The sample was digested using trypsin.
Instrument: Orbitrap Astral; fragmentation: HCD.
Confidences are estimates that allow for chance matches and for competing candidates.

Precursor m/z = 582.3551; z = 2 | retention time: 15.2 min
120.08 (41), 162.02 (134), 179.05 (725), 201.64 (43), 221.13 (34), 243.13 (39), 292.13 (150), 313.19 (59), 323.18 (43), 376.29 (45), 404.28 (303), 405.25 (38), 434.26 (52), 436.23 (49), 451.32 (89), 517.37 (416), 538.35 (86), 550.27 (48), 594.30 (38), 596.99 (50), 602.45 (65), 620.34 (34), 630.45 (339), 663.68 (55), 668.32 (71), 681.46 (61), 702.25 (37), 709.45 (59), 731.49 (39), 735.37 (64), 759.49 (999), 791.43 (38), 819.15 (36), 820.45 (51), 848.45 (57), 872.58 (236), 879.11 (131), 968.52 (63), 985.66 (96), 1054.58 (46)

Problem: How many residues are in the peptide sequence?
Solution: Its length is 7 residues.

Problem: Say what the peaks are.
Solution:
y1 +C(cam)	179.05
y2 +L	292.13
b1 +(tmtpro)-V	404.28
b2 +L	517.37
b3 +I	630.45
b4 +E	759.49
b5 +I	872.58
b6 +L	985.66
a1	376.29
a3	602.45
a4	731.49
internal IE	243.13

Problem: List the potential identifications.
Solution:
* (tmtpro)-VLIEILC(cam), probability 0.99

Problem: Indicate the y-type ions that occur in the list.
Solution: y1 and y2.